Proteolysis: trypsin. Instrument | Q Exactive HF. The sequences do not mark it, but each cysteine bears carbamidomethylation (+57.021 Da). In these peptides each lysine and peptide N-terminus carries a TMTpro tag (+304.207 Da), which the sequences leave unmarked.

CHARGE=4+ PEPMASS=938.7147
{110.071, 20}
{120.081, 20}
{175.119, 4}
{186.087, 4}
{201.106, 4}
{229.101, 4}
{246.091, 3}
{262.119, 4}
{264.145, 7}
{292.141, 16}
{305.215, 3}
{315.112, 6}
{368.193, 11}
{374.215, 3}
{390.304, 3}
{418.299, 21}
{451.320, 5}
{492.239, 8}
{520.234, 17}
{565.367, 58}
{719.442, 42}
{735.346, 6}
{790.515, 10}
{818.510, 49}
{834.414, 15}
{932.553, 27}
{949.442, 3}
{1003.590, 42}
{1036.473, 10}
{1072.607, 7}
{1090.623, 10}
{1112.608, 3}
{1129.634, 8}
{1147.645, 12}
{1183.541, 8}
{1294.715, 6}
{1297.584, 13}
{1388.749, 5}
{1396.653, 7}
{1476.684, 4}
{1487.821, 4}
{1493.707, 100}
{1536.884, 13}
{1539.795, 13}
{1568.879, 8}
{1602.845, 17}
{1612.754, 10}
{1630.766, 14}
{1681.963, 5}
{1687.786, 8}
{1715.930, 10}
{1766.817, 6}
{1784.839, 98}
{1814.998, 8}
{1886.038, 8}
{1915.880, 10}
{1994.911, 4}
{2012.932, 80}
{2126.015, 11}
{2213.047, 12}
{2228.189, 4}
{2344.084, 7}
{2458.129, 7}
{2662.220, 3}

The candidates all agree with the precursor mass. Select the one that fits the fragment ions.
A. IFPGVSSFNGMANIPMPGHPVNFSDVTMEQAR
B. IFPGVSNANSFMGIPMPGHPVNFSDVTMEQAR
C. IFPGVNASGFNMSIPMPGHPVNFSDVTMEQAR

C, namely IFPGVNASGFNMSIPMPGHPVNFSDVTMEQAR.

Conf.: firm
Peak assignments: 1493.707 is y13, 1784.839 is y16, 2012.932 is y18, 565.367 is b2, 818.510 is b5, 719.442 is b4, 1003.590 is b7, 932.553 is b6, 418.299 is b1, 120.081 is immonium F, 110.071 is immonium H, 520.234 is int PMPGH, 292.141 is int PGH, 834.414 is y7, 1630.766 is y14, 1297.584 is y11, 1539.795 is b12, 1147.645 is b9, 2213.047 is y20, 2126.015 is y19, 368.193 is int PGVN, 790.515 is a5, 1090.623 is b8, 1036.473 is y9, 1915.880 is y17, 1612.754 is y14-H2O, 1129.634 is b9-H2O, 1183.541 is y10, 1687.786 is y15, 2344.084 is y21, 1072.607 is b8-H2O, 1396.653 is y12, 2458.129 is y22, 735.346 is y6, 1766.817 is y16-H2O, 1294.715 is b10, 201.106 is int PM-CO, 1994.911 is y18-H2O, 229.101 is int PM, 1476.684 is y13-NH3, 262.119 is int FN, 175.119 is y1, 186.087 is int NA, 246.091 is int NM, 2662.220 is y24, 305.215 is tag ion, 949.442 is y8, 390.304 is a1, 374.215 is y3